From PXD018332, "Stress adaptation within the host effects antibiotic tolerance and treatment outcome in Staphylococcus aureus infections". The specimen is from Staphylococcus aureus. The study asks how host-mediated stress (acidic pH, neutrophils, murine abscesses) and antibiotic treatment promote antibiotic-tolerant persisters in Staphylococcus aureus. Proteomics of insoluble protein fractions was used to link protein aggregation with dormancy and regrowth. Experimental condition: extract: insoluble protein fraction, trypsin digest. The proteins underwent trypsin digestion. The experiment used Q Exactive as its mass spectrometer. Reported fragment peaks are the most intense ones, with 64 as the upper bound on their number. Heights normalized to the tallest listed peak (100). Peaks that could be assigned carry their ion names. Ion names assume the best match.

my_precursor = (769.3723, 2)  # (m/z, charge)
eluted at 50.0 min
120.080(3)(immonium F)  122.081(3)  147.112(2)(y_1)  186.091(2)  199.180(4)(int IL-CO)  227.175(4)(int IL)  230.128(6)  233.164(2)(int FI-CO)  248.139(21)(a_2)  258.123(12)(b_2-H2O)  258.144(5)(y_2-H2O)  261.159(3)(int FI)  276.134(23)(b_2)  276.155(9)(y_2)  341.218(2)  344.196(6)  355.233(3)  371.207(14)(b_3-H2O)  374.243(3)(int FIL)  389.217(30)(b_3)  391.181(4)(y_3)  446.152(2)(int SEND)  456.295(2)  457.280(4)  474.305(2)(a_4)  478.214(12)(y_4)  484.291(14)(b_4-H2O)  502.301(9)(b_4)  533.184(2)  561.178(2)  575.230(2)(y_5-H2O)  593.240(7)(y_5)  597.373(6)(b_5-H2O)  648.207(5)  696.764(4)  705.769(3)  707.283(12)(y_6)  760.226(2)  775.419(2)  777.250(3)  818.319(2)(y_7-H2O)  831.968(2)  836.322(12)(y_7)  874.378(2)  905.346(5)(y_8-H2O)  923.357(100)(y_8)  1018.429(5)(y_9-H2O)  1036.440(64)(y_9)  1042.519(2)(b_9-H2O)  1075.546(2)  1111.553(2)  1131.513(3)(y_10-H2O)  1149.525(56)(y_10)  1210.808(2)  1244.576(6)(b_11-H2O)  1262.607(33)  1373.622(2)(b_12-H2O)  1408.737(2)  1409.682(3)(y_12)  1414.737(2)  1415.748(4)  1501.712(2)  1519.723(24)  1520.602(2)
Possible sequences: {"QFILISENDSDEK": "99%"}
Modified residues: none
Molecular formula: C66H104N16O26
Calculated monoisotopic mass: 1536.7308 Da
Mass error: -0.5 ppm
Matched intensity: 78%
Bonds covered: 12 of 12
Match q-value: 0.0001